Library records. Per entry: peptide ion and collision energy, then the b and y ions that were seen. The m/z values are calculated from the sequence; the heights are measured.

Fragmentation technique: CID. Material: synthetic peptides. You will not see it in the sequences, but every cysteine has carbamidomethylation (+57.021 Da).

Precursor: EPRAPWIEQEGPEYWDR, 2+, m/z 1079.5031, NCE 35
639.2885  20 y(4)
850.4570  10 b(7)
922.4053  60 y(7)
966.4554  70 y(15)²⁺
979.4996  10 b(8)
1014.9818  999 y(16)²⁺
1107.5582  20 b(9)
1179.5065  20 y(9)
1236.6007  20 b(10)
1775.8024  10 y(14)
1983.8872  20 b(16)

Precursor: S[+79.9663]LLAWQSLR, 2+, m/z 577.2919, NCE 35
175.1190  40 y(1)
281.0897  70 b(2)
288.2030  60 y(2)
375.2350  290 y(3)
394.1738  889 b(3)
437.2507  60 y(7)²⁺
465.2109  300 b(4)
503.2936  490 y(4)
651.2902  150 b(5)
689.3729  779 y(5)
760.4100  999 y(6)
779.3488  60 b(6)
866.3808  10 b(7)
873.4941  150 y(7)

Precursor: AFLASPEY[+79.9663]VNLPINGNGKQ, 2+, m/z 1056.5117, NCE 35
332.1969  50 b(3)
403.2340  10 b(4)
490.2660  40 b(5)
503.2572  40 y(5)
587.3188  20 b(6)
617.3002  110 y(6)
716.3614  10 b(7)
730.3842  60 y(7)
811.8823  170 y(14)²⁺
827.4370  999 y(8)
890.9189  170 y(16)²⁺
940.5211  90 y(9)
959.3911  90 b(8)
1020.9932  20 y(18)²⁺
1153.6324  70 y(11)
1172.5023  70 b(10)
1285.5864  410 b(11)
1495.7233  60 b(13)
1609.7662  70 b(14)
1622.7574  20 y(14)
1709.7894  40 y(15)

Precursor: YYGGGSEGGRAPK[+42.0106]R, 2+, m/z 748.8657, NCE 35
327.1339  130 b(2)
345.2245  50 y(2)
384.1554  100 b(3)
392.2328  949 y(7)²⁺
441.1768  20 b(4)
442.2773  859 y(3)
456.7541  100 y(8)²⁺
498.1983  80 b(5)
500.2701  80 y(9)²⁺
513.3143  999 y(4)
528.7809  110 y(10)²⁺
557.2916  230 y(11)²⁺
576.7571  20 b(12)²⁺
585.2303  30 b(6)
585.8024  539 y(12)²⁺
661.8098  80 b(13)²⁺
667.3340  230 y(13)²⁺
669.4155  80 y(5)
714.2729  140 b(7)
726.4370  80 y(6)
771.2944  10 b(8)
783.4584  500 y(7)
828.3159  10 b(9)
912.5010  20 y(8)
984.4170  739 b(10)
999.5330  20 y(9)
1055.4541  529 b(11)
1056.5544  110 y(10)
1113.5759  20 y(11)
1152.5068  40 b(12)
1170.5974  100 y(12)
1322.6124  889 b(13)

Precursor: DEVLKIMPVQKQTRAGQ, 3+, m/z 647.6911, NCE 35
245.0768  310 b(2)
330.6748  20 y(6)²⁺
344.1452  280 b(3)
394.7223  130 y(7)²⁺
431.2361  70 y(4)
457.2293  90 b(4)
458.7516  60 y(8)²⁺
463.7544  40 b(8)²⁺
508.2858  30 y(9)²⁺
513.2886  30 b(9)²⁺
532.2838  260 y(5)
556.8122  400 y(10)²⁺
577.3179  50 b(10)²⁺
585.3243  70 b(5)
622.3324  500 y(11)²⁺
660.3423  480 y(6)
678.8745  739 y(12)²⁺
698.4083  160 b(6)
705.3947  50 b(12)²⁺
742.9219  939 y(13)²⁺
788.4373  410 y(7)
799.4640  999 y(14)²⁺
829.4488  260 b(7)
833.9691  50 b(14)²⁺
848.9982  200 y(15)²⁺
869.4876  30 b(15)²⁺
897.9984  390 b(16)²⁺
913.5195  10 y(16)²⁺
916.4959  140 y(8)
926.5016  20 b(8)
1015.5643  20 y(9)
1025.5699  130 b(9)
1112.6171  90 y(10)
1153.6285  100 b(10)
1243.6576  20 y(11)
1281.7235  30 b(11)

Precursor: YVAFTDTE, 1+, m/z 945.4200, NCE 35
334.1761  110 b(3)
364.1351  80 y(3)
465.1827  250 y(4)
481.2445  180 b(4)
582.2922  270 b(5)
612.2512  509 y(5)
683.2883  699 y(6)
697.3192  679 b(6)
782.3567  20 y(7)
798.3668  999 b(7)

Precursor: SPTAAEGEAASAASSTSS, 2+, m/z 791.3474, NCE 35
381.1616  107 y(4)
428.2140  178 b(5)
468.1936  428 y(5)
539.2308  428 y(6)
557.2566  321 b(6)
610.2679  285 y(7)
614.2780  36 b(7)
697.2999  856 y(8)
743.3206  464 b(8)
768.3370  392 y(9)
814.3577  285 b(9)
839.3741  535 y(10)
885.3948  928 b(10)
968.4167  36 y(11)
972.4269  464 b(11)
1025.4382  392 y(12)
1043.4640  428 b(12)
1114.5011  999 b(13)
1154.4807  214 y(13)
1201.5331  357 b(14)
1225.5178  107 y(14)
1288.5652  71 b(15)
1389.6128  71 b(16)

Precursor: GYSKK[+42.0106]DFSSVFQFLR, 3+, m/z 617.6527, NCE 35
175.1190  10 y(1)
288.2030  70 y(2)
355.7029  150 y(5)²⁺
405.2371  40 y(6)²⁺
435.2714  290 y(3)
436.2191  50 b(4)
448.7531  30 y(7)²⁺
478.2296  120 b(8)²⁺
492.2691  30 y(8)²⁺
521.7457  100 b(9)²⁺
563.3300  280 y(4)
565.8033  20 y(9)²⁺
571.2798  400 b(10)²⁺
644.8140  110 b(11)²⁺
708.8433  180 b(12)²⁺
710.3984  999 y(5)
721.3515  30 b(6)
782.3776  110 b(13)²⁺
809.4669  120 y(6)
815.9330  140 y(13)²⁺
838.9196  100 b(14)²⁺
868.4199  70 b(7)
896.4988  140 y(7)
897.4647  30 y(14)²⁺
955.4520  60 b(8)
983.5309  60 y(8)
1042.4840  50 b(9)
1141.5524  90 b(10)
1288.6208  10 b(11)

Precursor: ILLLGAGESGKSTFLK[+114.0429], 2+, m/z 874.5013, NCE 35
261.1557  200 y(1)
340.2595  150 b(3)
374.2398  210 y(2)
453.3435  80 b(4)
491.2718  20 y(8)²⁺
510.3650  80 b(5)
520.3110  40 b(11)²⁺
521.3082  120 y(3)
555.7931  30 y(9)²⁺
581.4021  100 b(6)
584.3038  40 y(10)²⁺
614.3508  70 b(13)²⁺
619.8224  40 y(11)²⁺
622.3559  100 y(4)
638.4236  70 b(7)
648.3331  120 y(12)²⁺
687.8850  70 b(14)²⁺
704.8752  380 y(13)²⁺
709.3879  210 y(5)
744.4271  230 b(15)²⁺
761.4172  500 y(14)²⁺
767.4662  170 b(8)
817.9592  999 y(15)²⁺
837.4828  190 y(6)
854.4982  170 b(9)
894.5043  220 y(7)
911.5197  50 b(10)
981.5364  490 y(8)
1039.6146  110 b(11)
1110.5790  110 y(9)
1126.6466  60 b(12)
1167.6005  400 y(10)
1227.6943  120 b(13)
1238.6376  130 y(11)
1295.6591  370 y(12)
1374.7627  230 b(14)
1408.7430  50 y(13)
1487.8468  400 b(15)
1521.8271  50 y(14)

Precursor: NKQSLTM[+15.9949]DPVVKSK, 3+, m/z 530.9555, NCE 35
234.1448  17 y(2)
243.1452  34 b(2)
329.2183  237 y(6)²⁺
362.2398  34 y(3)
371.2037  17 b(3)
386.7318  34 y(7)²⁺
410.2051  17 b(7)²⁺
458.2358  68 b(4)
460.2495  51 y(8)²⁺
461.3082  85 y(4)
467.7186  51 b(8)²⁺
510.7733  390 y(9)²⁺
516.2449  51 b(9)²⁺
560.3766  34 y(5)
567.3154  17 y(10)²⁺
571.3198  254 b(5)
610.8314  135 y(11)²⁺
615.3134  17 b(11)²⁺
657.4294  203 y(6)
672.3675  271 b(6)
674.8607  288 y(12)²⁺
722.8768  999 b(13)²⁺
738.9081  34 y(13)²⁺
772.4564  68 y(7)
919.4918  17 y(8)
934.4299  68 b(8)

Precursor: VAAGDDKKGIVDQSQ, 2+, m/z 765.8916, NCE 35
234.1084  39 y(2)
242.1499  39 b(3)
329.1638  39 b(7)²⁺
362.1670  118 y(3)
414.1983  78 b(5)
421.7220  39 b(9)²⁺
477.1940  157 y(4)
478.2640  39 b(10)²⁺
501.7826  39 y(9)²⁺
529.2253  196 b(6)
559.2960  78 y(10)²⁺
576.2624  196 y(5)
585.3117  392 b(12)²⁺
616.8095  118 y(11)²⁺
645.3203  411 y(12)²⁺
649.3409  176 b(13)²⁺
657.3203  215 b(7)
680.8388  529 y(13)²⁺
689.3464  78 y(6)
692.8570  294 b(14)²⁺
716.3574  725 y(14)²⁺
746.3679  274 y(7)
785.4152  137 b(8)
842.4366  196 b(9)
874.4629  118 y(8)
955.5208  294 b(10)
1002.5579  842 y(9)
1054.5891  705 b(11)
1117.5848  59 y(10)
1169.6161  999 b(12)
1232.6117  59 y(11)
1289.6332  59 y(12)
1297.6747  137 b(13)
1360.6703  20 y(13)
1384.7067  39 b(14)

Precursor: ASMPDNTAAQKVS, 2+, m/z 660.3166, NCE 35
205.1183  10 y(2)
290.1169  10 b(3)
333.2133  130 y(3)
461.2718  60 y(4)
502.1966  20 b(5)
515.7618  999 y(10)²⁺
532.3090  100 y(5)
558.2611  110 b(11)²⁺
581.2820  509 y(11)²⁺
603.3461  60 y(6)
607.7953  819 b(12)²⁺
616.2396  30 b(6)
624.7981  20 y(12)²⁺
704.3937  30 y(7)
717.2872  40 b(7)
788.3243  40 b(8)
818.4366  60 y(8)
859.3615  40 b(9)
933.4636  20 y(9)
987.4200  200 b(10)
1030.5164  390 y(10)
1115.5150  120 b(11)
1161.5569  10 y(11)